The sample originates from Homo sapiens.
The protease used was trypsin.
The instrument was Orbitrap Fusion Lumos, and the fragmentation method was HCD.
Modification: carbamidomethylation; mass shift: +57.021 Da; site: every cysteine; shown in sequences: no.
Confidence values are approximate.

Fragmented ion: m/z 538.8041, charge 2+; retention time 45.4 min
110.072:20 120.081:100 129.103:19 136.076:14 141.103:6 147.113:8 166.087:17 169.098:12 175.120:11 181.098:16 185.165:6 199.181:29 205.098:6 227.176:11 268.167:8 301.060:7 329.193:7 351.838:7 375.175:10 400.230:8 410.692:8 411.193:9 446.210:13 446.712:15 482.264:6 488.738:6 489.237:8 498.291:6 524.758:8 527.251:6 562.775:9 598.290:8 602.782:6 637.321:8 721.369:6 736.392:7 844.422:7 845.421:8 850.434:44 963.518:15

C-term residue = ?
K, lysine.

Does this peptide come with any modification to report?
Modifications to report: none.

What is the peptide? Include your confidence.
ILNVDEFVK
Reliability: 99%

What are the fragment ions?
147.113: y1; 637.321: y5; 736.392: y6; 850.434: y7; 963.518: y8; 482.264: y8²⁺; 227.176: b2; 129.103: y1-H2O; 199.181: a2; 120.081: immonium F

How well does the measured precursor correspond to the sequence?
The error is +2.1 ppm relative to the theoretical m/z of 538.8030.

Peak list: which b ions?
b2.